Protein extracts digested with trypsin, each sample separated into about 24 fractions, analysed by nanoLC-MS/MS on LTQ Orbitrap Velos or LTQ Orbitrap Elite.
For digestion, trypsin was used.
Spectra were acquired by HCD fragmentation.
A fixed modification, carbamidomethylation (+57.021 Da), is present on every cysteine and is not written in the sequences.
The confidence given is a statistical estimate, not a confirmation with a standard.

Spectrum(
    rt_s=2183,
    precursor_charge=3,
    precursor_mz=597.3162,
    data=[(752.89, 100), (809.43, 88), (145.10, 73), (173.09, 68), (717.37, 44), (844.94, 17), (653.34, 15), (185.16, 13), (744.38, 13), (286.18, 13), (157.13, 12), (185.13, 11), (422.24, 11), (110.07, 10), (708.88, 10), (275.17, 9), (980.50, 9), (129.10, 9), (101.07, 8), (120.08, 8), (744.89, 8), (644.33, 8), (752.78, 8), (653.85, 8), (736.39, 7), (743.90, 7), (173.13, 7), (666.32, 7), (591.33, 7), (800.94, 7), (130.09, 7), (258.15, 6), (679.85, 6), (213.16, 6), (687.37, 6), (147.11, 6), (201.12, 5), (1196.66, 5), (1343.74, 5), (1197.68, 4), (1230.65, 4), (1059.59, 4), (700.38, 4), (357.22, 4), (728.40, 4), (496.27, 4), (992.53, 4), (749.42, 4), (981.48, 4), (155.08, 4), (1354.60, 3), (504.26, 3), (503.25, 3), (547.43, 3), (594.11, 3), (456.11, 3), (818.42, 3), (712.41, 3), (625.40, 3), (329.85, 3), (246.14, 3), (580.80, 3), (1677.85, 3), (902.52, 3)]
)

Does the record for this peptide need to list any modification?
None to report.

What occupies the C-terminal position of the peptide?
K (lysine).

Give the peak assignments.
101.07 = imm. Q; 110.07 = imm. H; 120.08 = imm. F; 129.10 = y1-H2O; 130.09 = y1-NH3; 145.10 = a2; 147.11 = y1; 155.08 = b2-H2O; 157.13 = internal-AL-CO; 173.09 = b2; 185.13 = internal-AL; 258.15 = y2-NH3; 275.17 = y2; 286.18 = b3; 357.22 = b4; 422.24 = y3; 580.80 = b11^2+; 644.33 = y11-H2O^2+; 653.34 = y11^2+; 717.37 = y12^2+; 728.40 = b7-NH3; 744.38 = y13-NH3^2+; 752.89 = y13^2+; 809.43 = y14^2+; 844.94 = y15^2+

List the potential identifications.
  TALAQIFRSDGAHFQK (near certain)

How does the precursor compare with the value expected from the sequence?
The error is -0.2 ppm, given a calculated m/z of 597.3163.

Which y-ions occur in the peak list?
y1, y2, y3, y11, y12, y13, y14 and y15.

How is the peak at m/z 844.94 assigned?
The peak at m/z 844.94 belongs to y15^2+, i.e. the last 15 residues (ALAQIFRSDGAHFQK), charge 2+.

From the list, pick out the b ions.
b2, b3, b4 and b11.